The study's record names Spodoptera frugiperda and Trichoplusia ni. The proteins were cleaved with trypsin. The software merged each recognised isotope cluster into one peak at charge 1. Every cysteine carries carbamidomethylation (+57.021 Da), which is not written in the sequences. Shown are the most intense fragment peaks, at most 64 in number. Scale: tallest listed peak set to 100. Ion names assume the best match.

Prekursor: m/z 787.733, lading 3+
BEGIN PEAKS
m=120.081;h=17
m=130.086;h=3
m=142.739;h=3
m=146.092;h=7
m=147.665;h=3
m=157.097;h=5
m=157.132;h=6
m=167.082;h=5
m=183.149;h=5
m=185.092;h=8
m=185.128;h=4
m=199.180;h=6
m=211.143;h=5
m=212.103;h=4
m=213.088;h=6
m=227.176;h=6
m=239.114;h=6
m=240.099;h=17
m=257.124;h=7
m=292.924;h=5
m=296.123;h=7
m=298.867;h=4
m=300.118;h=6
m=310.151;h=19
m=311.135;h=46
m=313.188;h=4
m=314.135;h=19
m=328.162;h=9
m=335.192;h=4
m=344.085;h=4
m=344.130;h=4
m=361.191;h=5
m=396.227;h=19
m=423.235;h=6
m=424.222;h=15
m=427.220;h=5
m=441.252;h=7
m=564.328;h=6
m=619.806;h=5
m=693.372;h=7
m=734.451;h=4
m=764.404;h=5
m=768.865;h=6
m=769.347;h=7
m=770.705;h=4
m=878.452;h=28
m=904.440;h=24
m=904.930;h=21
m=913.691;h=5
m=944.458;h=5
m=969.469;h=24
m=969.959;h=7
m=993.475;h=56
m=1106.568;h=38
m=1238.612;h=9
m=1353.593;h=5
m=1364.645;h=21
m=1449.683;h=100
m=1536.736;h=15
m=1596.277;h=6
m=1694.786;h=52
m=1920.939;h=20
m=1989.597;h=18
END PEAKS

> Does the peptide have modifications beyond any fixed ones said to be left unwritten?
No, none.

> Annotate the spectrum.
  120.081 immonium F
  130.086 y1-NH3
  157.097 internal SP-CO
  157.132 internal AI-CO
  167.082 internal SP-H2O
  185.092 internal SP
  185.128 internal AI
  199.180 internal II-CO
  213.088 internal PD
  227.176 internal II
  239.114 b2-H2O
  240.099 b2-NH3
  257.124 b2
  300.118 internal SPD
  310.151 b3-H2O
  311.135 b3-NH3
  313.188 internal QAI
  328.162 b3
  344.130 internal PDM
  423.235 b4-H2O
  424.222 b4-NH3
  441.252 b4
  564.328 y4
  693.372 y5
  764.404 y6
  768.865 y13^2
  878.452 y7
  904.440 y16^2
  993.475 y8
  1106.568 y9
  1238.612 b12-NH3
  1449.683 y12
  1536.736 y13
  1694.786 y15
  1920.939 y17

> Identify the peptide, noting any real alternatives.
QQAIILGTSPDMIDNAENRFK
Assignment confidence: 99%

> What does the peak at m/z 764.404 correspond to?
m/z 764.404 corresponds to y6, i.e. the last 6 residues (AENRFK), charge 1+.

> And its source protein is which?
Beta-galactosidase (SFRICE_014378, A0A2H1WN59, Spodoptera frugiperda), residues 1737 to 1757 (other genes whose proteins hold it: 2).

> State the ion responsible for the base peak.
The ion observed at m/z 1449.683 is y12. It represents the last 12 residues (PDMIDNAENRFK), charge 1+.

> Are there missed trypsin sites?
Cleavage was missed after R19, for a total of 1.